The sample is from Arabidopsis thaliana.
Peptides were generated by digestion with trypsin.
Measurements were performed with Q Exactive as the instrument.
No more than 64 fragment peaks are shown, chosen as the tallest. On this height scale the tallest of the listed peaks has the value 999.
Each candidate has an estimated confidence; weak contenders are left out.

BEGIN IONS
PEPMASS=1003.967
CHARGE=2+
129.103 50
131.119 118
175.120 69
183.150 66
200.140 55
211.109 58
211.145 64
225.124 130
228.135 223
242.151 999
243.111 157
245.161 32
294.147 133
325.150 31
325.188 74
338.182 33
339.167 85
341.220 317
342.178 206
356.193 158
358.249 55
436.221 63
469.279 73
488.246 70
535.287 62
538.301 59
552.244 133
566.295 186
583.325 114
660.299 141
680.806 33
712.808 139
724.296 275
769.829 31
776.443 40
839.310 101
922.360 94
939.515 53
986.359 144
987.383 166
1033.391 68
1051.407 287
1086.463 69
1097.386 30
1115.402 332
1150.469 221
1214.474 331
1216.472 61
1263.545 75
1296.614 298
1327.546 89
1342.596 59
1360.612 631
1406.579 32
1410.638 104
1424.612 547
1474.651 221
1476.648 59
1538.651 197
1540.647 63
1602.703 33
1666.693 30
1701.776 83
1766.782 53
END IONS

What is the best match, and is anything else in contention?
{"IQVQNPIVEM(+15.99)DGDEM(+15.99)TR": "99%"}

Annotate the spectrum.
175.120: y1; 183.150: int. PI-CO; 200.140: int. QV-CO; 211.145: int. PI; 225.124: b2-NH3; 228.135: int. QV; 242.151: b2; 243.111: int. QN; 325.188: int. NPI; 341.220: b3; 342.178: int. VQN; 356.193: int. QVQ; 469.279: b4; 488.246: y4-CH4SO; 552.244: y4; 566.295: b5-NH3; 583.325: b5; 660.299: y6-CH4SO; 680.806: y12-CH4SO 2+; 712.808: y12 2+; 724.296: y6; 769.829: y13 2+; 922.360: y8-CH4SO; 986.359: y8; 1051.407: y9-CH4SO; 1097.386: y9-H2O; 1115.402: y9; 1150.469: y10-CH4SO; 1214.474: y10; 1327.546: y11; 1360.612: y12-CH4SO; 1424.612: y12; 1474.651: y13-CH4SO; 1538.651: y13; 1602.703: y14-CH4SO; 1701.776: y15-CH4SO

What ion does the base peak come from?
The signal at m/z 242.151 corresponds to b2, namely the first 2 residues (IQ), charge 1+.

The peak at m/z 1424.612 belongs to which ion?
The ion at m/z 1424.612 is y12, corresponding to the last 12 residues (PIVEMDGDEMTR), charge 1+.

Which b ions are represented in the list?
b2, b3, b4 and b5.